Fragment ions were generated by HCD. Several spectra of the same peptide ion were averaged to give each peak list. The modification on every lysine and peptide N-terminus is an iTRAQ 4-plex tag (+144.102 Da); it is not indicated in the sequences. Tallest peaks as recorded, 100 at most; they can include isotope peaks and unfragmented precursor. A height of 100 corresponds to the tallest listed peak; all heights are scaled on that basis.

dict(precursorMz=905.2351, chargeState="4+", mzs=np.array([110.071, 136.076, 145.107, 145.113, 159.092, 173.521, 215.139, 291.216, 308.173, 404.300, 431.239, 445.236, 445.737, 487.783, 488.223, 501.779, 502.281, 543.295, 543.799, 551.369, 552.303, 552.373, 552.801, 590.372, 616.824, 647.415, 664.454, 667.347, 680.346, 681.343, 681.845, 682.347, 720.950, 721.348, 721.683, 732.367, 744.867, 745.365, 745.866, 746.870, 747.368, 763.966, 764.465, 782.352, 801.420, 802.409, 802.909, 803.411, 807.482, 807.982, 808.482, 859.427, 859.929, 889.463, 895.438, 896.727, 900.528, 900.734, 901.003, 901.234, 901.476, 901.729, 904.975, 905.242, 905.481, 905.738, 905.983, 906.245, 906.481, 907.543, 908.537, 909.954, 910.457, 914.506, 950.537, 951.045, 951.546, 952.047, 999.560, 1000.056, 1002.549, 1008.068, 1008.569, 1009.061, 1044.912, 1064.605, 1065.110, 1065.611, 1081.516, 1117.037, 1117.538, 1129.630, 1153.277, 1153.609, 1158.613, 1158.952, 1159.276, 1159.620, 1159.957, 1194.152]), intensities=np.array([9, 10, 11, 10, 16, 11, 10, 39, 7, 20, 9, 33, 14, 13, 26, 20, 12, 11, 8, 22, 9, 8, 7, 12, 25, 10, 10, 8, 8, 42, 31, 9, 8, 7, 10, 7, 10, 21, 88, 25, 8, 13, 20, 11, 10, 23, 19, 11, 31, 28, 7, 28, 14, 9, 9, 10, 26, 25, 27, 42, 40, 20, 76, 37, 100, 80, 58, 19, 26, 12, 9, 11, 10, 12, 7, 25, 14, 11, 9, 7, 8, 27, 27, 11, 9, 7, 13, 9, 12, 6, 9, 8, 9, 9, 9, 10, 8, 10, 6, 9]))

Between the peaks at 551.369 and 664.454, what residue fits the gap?
Here the gap is 113.085, a match for leucine or isoleucine (L/I) with its residue mass of 113.084.

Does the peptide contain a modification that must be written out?
Negative.

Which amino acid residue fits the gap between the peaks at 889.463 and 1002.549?
That is a gap of 113.086, so it matches leucine or isoleucine (L/I) (residue mass 113.084).

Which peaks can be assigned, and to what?
y1 at 291.22, y2 at 404.30, y3 at 551.37, y4 at 664.45, y6 at 907.54, y7++ at 590.37, y10++ at 763.97, y11++ at 807.48, y12++ at 900.53, y13++ at 951.05, y14++ at 1008.07, y15++ at 1064.61, b3 at 488.22, b5 at 889.46, b5++ at 445.24, b6 at 1002.55, b6++ at 501.78, b7++ at 552.30, b8++ at 616.82, b9++ at 681.34, b10++ at 745.87, b11++ at 802.41, b12++ at 859.43, b13++ at 909.95, y14-NH3++ at 999.56, b7-H2O++ at 543.30, b16-NH3++ at 1081.52, precursor-H2O++++ at 900.73, precursor++++ at 905.24, internal-IT at 215.14, internal-NDK at 502.28, immonium W at 159.09, cleaved tag at 145.11, b5++ isotope at 445.74, b7-H2O++ isotope at 543.80, y3 isotope at 552.37, b7++ isotope at 552.80, b9++ isotope at 681.85, b9++ 2nd isotope at 682.35, y10++ isotope at 764.47, b11++ isotope at 802.91, b11++ 2nd isotope at 803.41, y11++ isotope at 807.98, y11++ 2nd isotope at 808.48, b12++ isotope at 859.93, precursor++++ isotope at 905.48, precursor++++ 2nd isotope at 905.74, precursor++++ 3rd isotope at 905.98, y6 isotope at 908.54, b13++ isotope at 910.46, y13++ isotope at 951.55, y13++ 2nd isotope at 952.05, y14-NH3++ isotope at 1000.06, y14++ isotope at 1008.57, y14++ 2nd isotope at 1009.06, y15++ isotope at 1065.11, y15++ 2nd isotope at 1065.61

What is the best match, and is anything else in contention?
NNDKEITEEELNTWSSFLKNEIFLK [almost certain]

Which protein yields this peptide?
Endoplasmic reticulum-resident calcium binding protein (ERC, Q8IIR7), residues 74 to 98.

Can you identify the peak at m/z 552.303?
You are looking at b7++ at m/z 552.303, which corresponds to the first 7 residues (NNDKEIT), charge 2+.

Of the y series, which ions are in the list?
y1, y2, y3, y4, y6, y7, y10, y11, y12, y13, y14 and y15.

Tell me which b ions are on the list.
b3, b5, b6, b7, b8, b9, b10, b11, b12 and b13.